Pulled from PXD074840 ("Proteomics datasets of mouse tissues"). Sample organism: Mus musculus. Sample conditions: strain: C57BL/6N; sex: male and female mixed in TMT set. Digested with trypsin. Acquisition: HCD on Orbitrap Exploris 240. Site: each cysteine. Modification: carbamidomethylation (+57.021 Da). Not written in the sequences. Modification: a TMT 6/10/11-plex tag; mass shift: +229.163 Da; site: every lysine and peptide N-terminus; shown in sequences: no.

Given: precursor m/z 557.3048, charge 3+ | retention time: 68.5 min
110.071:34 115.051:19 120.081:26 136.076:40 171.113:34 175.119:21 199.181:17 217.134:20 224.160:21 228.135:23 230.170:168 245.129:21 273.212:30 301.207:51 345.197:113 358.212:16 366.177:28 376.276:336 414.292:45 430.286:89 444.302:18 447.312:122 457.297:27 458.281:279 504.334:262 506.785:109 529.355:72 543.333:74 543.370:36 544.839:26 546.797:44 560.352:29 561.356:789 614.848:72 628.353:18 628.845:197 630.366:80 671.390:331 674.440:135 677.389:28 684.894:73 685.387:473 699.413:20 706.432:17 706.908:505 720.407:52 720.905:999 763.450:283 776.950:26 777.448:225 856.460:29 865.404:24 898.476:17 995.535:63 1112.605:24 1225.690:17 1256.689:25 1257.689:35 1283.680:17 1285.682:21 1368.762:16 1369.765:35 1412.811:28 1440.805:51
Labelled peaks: {"y1": 175.119, "y7": 865.404, "b3": 543.370, "b4": 706.432, "immonium F": 120.081, "immonium Y": 136.076, "whole tag": 230.170}
Top candidate: LLSYVDDEAFIR
Conf.: 0.90
Monoisotopic mass: 1668.8926 Da | Precursor mass error: -0.0 ppm | Matched intensity: 5% | Bond coverage: 4 of 11
Apparently also in the isolation window: ALESPERPFLAILGGAK, charge 4, m/z 557.59; its peaks: y1 376.276, b2 414.292, y2 447.312, y3 504.334, b3 543.333, y4 561.356, b4 630.366, y5 674.440, b6 856.460, b9 1256.689, b10 1369.765, b11 1440.805